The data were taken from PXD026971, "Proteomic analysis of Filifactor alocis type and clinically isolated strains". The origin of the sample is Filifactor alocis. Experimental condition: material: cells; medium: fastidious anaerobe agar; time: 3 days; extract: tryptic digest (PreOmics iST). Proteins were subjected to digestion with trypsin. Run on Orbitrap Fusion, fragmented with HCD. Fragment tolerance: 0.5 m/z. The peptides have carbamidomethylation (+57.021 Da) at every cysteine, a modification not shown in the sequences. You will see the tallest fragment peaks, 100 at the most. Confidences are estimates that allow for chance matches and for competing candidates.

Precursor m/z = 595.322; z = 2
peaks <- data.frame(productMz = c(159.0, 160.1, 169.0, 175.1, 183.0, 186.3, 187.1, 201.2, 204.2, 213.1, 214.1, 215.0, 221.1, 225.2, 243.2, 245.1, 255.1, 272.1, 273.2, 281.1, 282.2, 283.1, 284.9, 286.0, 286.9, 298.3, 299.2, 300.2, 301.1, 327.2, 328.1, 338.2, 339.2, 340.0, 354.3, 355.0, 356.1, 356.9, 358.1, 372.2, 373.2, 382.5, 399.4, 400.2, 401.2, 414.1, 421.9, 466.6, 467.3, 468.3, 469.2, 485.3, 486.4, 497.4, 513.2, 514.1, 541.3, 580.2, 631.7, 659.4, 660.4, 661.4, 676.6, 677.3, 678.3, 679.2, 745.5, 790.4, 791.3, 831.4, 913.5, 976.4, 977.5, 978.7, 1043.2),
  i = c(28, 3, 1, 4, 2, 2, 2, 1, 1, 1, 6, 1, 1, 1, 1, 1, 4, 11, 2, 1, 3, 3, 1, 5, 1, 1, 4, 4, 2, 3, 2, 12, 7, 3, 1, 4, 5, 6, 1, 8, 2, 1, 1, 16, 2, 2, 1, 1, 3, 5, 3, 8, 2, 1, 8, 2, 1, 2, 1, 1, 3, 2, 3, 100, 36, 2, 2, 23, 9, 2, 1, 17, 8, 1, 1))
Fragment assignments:
175.1,y1+
338.2,y2+
467.3,y3+
677.3,y5+
790.4,y6+
976.4,y7+
214.1,b3+
400.2,b4+
513.2,b5+
660.4,y5-NH3+
372.2,a4+
485.3,a5+
159.0,Imm-W
401.2,b4+ isotope
514.1,b5+ isotope
661.4,y5-NH3+ isotope
678.3,y5+ isotope
791.3,y6+ isotope
977.5,y7+ isotope
Likeliest peptide: GGVWIPLEYR
Reliability: almost certain
Molecular formula: C57H84N14O14
Share of listed intensity explained: 69%
Bonds covered: 6 of 9
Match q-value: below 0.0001
Taxon: Filifactor alocis
Precursor neutral mass: 1188.629 Da
Order not shown by the fragments: G1-V3, P6-L7